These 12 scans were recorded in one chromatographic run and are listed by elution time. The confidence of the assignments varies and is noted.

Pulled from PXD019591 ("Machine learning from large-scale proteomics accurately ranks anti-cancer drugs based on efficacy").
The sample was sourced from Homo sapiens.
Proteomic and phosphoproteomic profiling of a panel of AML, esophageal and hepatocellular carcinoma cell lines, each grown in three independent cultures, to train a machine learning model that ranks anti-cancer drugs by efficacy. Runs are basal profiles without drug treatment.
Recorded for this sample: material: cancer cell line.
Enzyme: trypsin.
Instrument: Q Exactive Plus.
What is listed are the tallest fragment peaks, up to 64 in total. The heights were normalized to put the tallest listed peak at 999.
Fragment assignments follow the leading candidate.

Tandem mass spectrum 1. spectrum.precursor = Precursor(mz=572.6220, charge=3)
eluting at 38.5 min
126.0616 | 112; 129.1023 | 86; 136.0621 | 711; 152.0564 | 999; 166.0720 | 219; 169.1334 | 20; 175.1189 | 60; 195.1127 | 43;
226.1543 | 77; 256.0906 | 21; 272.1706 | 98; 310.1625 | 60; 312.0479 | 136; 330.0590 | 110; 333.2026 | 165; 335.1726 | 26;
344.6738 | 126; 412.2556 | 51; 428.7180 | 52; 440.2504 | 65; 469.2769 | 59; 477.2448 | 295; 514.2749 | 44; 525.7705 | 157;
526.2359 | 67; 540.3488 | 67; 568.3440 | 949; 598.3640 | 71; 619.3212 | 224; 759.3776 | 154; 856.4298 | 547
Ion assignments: {"175.1189": "y1 +R", "272.1706": "y2 +P", "619.3212": "y5 +PSY", "310.1625": "y5(2+)", "526.2359": "y9(2+)", "226.1543": "b2 +KP", "412.2556": "b4 +SV", "469.2769": "b5 +G", "568.3440": "b6 +V", "333.2026": "b7(2+) +P", "344.6738": "y6-H3PO4(2+)", "759.3776": "y7-H3PO4", "856.4298": "y8-H3PO4", "428.7180": "y8-H3PO4(2+)", "477.2448": "y9-H3PO4(2+)", "525.7705": "y10-H3PO4(2+)", "540.3488": "a6", "195.1127": "int(PP)", "440.2504": "int(PSVGV)"}
Sequences that fit:
1) KPSVGVPPPAS[Phospho]PSYPR: 0.99

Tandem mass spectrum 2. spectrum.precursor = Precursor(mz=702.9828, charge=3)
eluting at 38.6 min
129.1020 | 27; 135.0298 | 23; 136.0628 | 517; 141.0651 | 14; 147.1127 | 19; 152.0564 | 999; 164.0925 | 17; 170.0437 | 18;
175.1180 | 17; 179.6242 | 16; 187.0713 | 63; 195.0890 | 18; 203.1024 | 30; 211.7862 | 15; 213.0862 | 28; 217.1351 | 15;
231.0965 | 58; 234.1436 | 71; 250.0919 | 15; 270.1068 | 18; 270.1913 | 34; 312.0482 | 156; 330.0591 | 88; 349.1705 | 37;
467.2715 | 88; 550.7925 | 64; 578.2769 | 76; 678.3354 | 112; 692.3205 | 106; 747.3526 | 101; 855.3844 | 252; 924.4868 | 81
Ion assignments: {"147.1127": "y1 +K", "234.1436": "y2 +S", "349.1705": "y3 +D", "578.2769": "y5 +TQ", "692.3205": "y6 +N", "855.3844": "y7 +Y", "270.1913": "b2 +RL", "678.3354": "b5 +S[Phospho]QI", "129.1020": "y1-H2O", "467.2715": "b4-H3PO4", "747.3526": "b6-H2O", "924.4868": "b9-H3PO4"}
Sequences that fit:
1) RLS[Phospho]QISAGETEYNTQDSK: 0.98

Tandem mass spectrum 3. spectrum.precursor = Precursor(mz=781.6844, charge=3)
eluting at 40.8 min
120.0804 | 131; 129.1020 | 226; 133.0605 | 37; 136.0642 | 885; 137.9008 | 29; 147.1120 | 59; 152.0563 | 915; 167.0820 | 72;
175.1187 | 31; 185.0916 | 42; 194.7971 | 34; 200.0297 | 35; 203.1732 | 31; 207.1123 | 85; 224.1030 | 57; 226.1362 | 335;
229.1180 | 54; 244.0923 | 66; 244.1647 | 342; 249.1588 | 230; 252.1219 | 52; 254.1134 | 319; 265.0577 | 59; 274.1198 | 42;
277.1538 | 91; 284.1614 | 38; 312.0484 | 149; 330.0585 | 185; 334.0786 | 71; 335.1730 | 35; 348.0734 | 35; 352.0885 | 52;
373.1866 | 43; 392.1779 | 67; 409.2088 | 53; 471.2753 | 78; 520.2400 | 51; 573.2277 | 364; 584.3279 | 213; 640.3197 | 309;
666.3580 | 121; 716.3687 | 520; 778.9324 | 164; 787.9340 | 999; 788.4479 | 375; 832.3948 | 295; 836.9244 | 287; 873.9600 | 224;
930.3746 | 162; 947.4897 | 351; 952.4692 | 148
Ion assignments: {"147.1120": "y1 +K", "244.1647": "y2 +P", "471.2753": "y9(2+)", "584.3279": "y11(2+) +PE", "836.9244": "y15(2+)", "265.0577": "b2 +S[Phospho]P", "352.0885": "b3 +S", "129.1020": "y1-H2O", "787.9340": "y15-H3PO4(2+)", "873.9600": "y17-H3PO4(2+)", "947.4897": "y18-H3PO4(2+)", "167.0820": "b2-H3PO4", "254.1134": "b3-H3PO4", "334.0786": "b3-H2O", "573.2277": "b6-H3PO4", "120.0804": "imm. F"}
Sequences that fit:
1) S[Phospho]PSFGDPQLS[Phospho]PEARPSTGKPK: 0.80
2) SPS[Phospho]FGDPQLS[Phospho]PEARPSTGKPK: 0.05

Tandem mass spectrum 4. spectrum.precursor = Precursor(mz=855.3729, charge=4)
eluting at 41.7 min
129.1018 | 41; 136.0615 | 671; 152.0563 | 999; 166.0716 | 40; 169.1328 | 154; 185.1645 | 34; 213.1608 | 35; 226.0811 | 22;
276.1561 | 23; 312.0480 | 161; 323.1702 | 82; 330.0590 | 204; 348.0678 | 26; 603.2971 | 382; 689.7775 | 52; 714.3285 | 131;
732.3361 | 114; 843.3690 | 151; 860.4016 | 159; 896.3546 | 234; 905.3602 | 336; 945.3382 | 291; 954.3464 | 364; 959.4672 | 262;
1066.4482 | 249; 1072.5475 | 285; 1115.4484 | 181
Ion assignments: {"276.1561": "y2 +EK", "603.2971": "y5 +PTE", "732.3361": "y6 +E", "860.4016": "y7 +Q", "959.4672": "y8 +V", "1072.5475": "y9 +I", "954.3464": "b16(2+)", "129.1018": "y1-H2O", "714.3285": "y6-H2O", "843.3690": "y7-NH3", "689.7775": "b12-H3PO4(2+)", "905.3602": "b16-H3PO4(2+)", "945.3382": "b16-H2O(2+)", "185.1645": "int(VI-CO)", "213.1608": "int(VI)"}
Sequences that fit:
1) ARS[Phospho]QS[Phospho]SERGNDQESSQPVGSVIVQEPTEEK: 0.30
2) ARS[Phospho]QSS[Phospho]ERGNDQESSQPVGSVIVQEPTEEK: 0.25
3) ARSQS[Phospho]S[Phospho]ERGNDQESSQPVGSVIVQEPTEEK: 0.25

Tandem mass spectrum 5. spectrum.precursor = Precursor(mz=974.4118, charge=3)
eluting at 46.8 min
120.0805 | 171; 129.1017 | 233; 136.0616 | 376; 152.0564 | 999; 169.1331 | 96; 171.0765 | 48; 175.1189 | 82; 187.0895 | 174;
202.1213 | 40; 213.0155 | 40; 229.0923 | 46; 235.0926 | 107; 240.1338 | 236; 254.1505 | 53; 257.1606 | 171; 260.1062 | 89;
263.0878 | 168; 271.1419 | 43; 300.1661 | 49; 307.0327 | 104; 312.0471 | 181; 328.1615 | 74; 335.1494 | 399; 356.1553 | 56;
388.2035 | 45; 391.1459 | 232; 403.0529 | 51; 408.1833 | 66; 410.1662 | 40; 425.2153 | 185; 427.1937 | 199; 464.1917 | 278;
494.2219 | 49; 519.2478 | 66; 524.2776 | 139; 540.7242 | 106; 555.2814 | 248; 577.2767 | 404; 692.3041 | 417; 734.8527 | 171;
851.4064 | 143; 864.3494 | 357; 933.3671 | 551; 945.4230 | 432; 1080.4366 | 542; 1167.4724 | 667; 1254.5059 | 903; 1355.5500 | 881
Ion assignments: {"175.1189": "y1 +R", "335.1494": "y2 +C[Carbamidomethyl]", "464.1917": "y3 +E", "577.2767": "y4 +L", "692.3041": "y5 +D", "864.3494": "y7 +GD", "263.0878": "b2 +MM", "391.1459": "b3 +Q", "945.4230": "b9", "734.8527": "b15(2+)", "933.3671": "y8-H3PO4", "1080.4366": "y9-H3PO4", "540.7242": "y9-H3PO4(2+)", "1167.4724": "y10-H3PO4", "1254.5059": "y11-H3PO4", "1355.5500": "y12-H3PO4", "235.0926": "a2", "229.0923": "int(GGN)", "254.1505": "int(PVG)", "257.1606": "int(QK)", "260.1062": "int(MQ)", "271.1419": "int(GNV)", "328.1615": "int(VGGN)", "356.1553": "int(PGSN)", "388.2035": "int(MQK)", "425.2153": "int(PVGGN)", "427.1937": "int(PGSNA)", "120.0805": "imm. F"}
Sequences that fit:
1) MMQKPGSNAPVGGNVTSSFS[Phospho]GDDLEC[Carbamidomethyl]R: 0.99

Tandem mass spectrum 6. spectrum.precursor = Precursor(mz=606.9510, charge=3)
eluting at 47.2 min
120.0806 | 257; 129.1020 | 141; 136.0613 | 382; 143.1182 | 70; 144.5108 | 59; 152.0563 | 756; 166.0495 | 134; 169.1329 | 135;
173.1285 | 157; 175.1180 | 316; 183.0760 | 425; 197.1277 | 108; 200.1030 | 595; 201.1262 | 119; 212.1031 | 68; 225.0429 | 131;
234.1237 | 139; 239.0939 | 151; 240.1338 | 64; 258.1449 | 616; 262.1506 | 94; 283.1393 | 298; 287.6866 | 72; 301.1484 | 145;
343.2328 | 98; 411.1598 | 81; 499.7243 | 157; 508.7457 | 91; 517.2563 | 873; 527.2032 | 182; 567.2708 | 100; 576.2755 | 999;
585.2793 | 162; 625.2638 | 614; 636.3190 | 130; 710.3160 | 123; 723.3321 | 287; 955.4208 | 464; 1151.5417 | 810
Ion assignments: {"175.1180": "y1 +R", "517.2563": "y4 +PNM", "411.1598": "y6(2+) +HS[Phospho]", "527.2032": "y8(2+) +TM", "625.2638": "y10(2+) +PV", "710.3160": "y12(2+) +GL", "200.1030": "b2 +AQ", "301.1484": "b3 +T", "723.3321": "y6-H3PO4", "955.4208": "y8-H3PO4", "1151.5417": "y10-H3PO4", "576.2755": "y10-H3PO4(2+)", "183.0760": "b2-NH3", "283.1393": "b3-H2O", "169.1329": "int(PV-CO)", "197.1277": "int(PV)", "212.1031": "int(PN)", "240.1338": "int(TVG-H2O)", "258.1449": "int(TVG)"}
Sequences that fit:
1) AQTVGLPVTMHS[Phospho]PNMR: 0.98

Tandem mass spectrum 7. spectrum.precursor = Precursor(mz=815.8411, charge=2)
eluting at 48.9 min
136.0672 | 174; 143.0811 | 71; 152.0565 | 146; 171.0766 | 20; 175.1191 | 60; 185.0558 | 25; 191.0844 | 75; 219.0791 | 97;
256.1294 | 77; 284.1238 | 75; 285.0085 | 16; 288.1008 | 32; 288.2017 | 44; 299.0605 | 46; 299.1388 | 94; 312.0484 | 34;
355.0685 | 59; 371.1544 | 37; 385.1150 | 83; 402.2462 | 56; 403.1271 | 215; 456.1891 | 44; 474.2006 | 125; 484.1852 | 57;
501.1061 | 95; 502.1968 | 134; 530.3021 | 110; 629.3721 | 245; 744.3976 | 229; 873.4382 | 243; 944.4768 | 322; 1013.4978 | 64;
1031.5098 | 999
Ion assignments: {"175.1191": "y1 +R", "288.2017": "y2 +L", "402.2462": "y3 +N", "530.3021": "y4 +Q", "629.3721": "y5 +V", "744.3976": "y6 +D", "873.4382": "y7 +E", "944.4768": "y8 +A", "1031.5098": "y9 +S", "219.0791": "b2 +SM", "501.1061": "b4 +S[Phospho]D", "1013.4978": "y9-H2O", "288.1008": "b3-H3PO4", "403.1271": "b4-H3PO4", "502.1968": "b5-H3PO4", "191.0844": "a2"}
Sequences that fit:
1) SMS[Phospho]DVSAEDVQNLR: 0.98

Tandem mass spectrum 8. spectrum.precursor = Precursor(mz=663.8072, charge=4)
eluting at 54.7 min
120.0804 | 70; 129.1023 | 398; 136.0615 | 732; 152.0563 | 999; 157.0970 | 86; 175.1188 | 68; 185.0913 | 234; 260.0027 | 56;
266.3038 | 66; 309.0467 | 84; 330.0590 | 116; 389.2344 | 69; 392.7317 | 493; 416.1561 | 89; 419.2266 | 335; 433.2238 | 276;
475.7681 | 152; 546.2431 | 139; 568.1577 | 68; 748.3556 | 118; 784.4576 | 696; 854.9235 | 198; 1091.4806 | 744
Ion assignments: {"175.1188": "y1 +R", "748.3556": "y5", "1091.4806": "y8 +PMD", "546.2431": "y8(2+)", "854.9235": "y14(2+)", "185.0913": "b2 +SP", "416.1561": "b8(2+)", "157.0970": "a2", "419.2266": "int(LTGF)", "120.0804": "imm. F"}
Sequences that fit:
1) SPS[Phospho]AGDVHILTGFAKPMDIYC[Carbamidomethyl]HR: 0.65
2) S[Phospho]PSAGDVHILTGFAKPMDIYC[Carbamidomethyl]HR: 0.20

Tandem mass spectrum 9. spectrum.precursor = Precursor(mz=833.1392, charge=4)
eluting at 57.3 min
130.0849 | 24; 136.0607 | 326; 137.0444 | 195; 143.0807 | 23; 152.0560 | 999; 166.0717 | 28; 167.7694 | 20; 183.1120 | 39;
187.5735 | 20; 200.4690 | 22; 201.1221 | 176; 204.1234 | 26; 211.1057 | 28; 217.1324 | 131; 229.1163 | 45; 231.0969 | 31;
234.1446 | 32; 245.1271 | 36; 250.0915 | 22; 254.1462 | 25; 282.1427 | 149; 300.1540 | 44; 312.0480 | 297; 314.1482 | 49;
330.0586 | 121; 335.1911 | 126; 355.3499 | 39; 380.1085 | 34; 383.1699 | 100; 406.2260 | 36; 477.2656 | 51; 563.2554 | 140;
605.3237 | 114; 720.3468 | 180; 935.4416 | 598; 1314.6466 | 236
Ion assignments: {"234.1446": "y2 +SK", "335.1911": "y3 +T", "406.2260": "y4 +A", "477.2656": "y5 +A", "605.3237": "y6 +Q", "720.3468": "y7 +D", "935.4416": "y9 +SQ", "229.1163": "b2 +EV", "300.1540": "b3 +A", "1314.6466": "b12", "130.0849": "y1-NH3", "211.1057": "b2-H2O", "282.1427": "b3-H2O", "201.1221": "a2", "143.0807": "int(AA)", "217.1324": "int(PF-CO)", "231.0969": "int(TE)", "245.1271": "int(PF)"}
Sequences that fit:
1) EVAATEEDVTRLPS[Phospho]PTSPFSSLSQDQAATSK: 0.35
2) EVAATEEDVTRLPSPTS[Phospho]PFSSLSQDQAATSK: 0.35
3) EVAATEEDVTRLPSPTSPFS[Phospho]SLSQDQAATSK: 0.05

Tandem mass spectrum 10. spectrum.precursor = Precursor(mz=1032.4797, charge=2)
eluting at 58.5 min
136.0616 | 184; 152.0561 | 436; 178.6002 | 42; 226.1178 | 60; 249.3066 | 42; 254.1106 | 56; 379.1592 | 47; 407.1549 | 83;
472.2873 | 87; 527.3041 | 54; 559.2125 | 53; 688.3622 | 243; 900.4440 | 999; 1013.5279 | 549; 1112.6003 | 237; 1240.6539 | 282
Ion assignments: {"472.2873": "y4", "688.3622": "y6 +SE", "900.4440": "y8 +PD", "1013.5279": "y9 +L", "1112.6003": "y10 +V", "1240.6539": "y11 +Q"}
Sequences that fit:
1) EES[Phospho]PSTLQVLPDSESLPR: 0.60
2) EESPS[Phospho]TLQVLPDSESLPR: 0.25
3) EESPST[Phospho]LQVLPDSESLPR: 0.10

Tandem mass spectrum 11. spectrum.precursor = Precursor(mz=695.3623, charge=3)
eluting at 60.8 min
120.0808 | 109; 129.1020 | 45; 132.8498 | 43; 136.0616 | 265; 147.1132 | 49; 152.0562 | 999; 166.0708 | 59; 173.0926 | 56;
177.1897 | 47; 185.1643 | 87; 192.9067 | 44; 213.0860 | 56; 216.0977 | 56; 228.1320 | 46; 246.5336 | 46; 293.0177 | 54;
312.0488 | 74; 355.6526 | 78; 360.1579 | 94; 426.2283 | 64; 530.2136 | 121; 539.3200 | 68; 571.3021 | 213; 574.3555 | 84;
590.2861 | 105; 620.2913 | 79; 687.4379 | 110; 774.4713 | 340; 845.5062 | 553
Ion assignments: {"147.1132": "y1 +K", "574.3555": "y6", "687.4379": "y7 +L", "774.4713": "y8 +S", "845.5062": "y9 +A", "620.2913": "b12(2+)", "129.1020": "y1-H2O", "571.3021": "b12-H3PO4(2+)"}
Sequences that fit:
1) RSATLSGS[Phospho]ATNLASLTAALAK: 0.25
2) RSATLS[Phospho]GSATNLASLTAALAK: 0.20
3) RS[Phospho]ATLSGSATNLASLTAALAK: 0.15
4) RSATLSGSAT[Phospho]NLASLTAALAK: 0.15

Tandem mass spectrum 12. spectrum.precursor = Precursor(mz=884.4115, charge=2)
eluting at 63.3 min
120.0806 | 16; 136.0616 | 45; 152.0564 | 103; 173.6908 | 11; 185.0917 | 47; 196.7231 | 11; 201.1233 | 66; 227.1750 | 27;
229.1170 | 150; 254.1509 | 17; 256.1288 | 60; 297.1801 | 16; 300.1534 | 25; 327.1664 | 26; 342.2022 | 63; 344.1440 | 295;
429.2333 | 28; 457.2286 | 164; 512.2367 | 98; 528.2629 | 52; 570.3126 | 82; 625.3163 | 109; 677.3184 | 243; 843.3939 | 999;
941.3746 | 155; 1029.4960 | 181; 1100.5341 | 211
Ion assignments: {"677.3184": "y7", "941.3746": "y9 +PS[Phospho]", "229.1170": "b2 +DL", "344.1440": "b3 +D", "457.2286": "b4 +L", "570.3126": "b5 +L", "843.3939": "y9-H3PO4", "1029.4960": "y11-H3PO4", "1100.5341": "y12-H3PO4", "201.1233": "a2", "429.2333": "a4", "185.0917": "int(PS)", "227.1750": "int(LL)", "342.2022": "int(LDL)"}
Sequences that fit:
1) DLDLLASVPS[Phospho]PSSSGSR: 0.85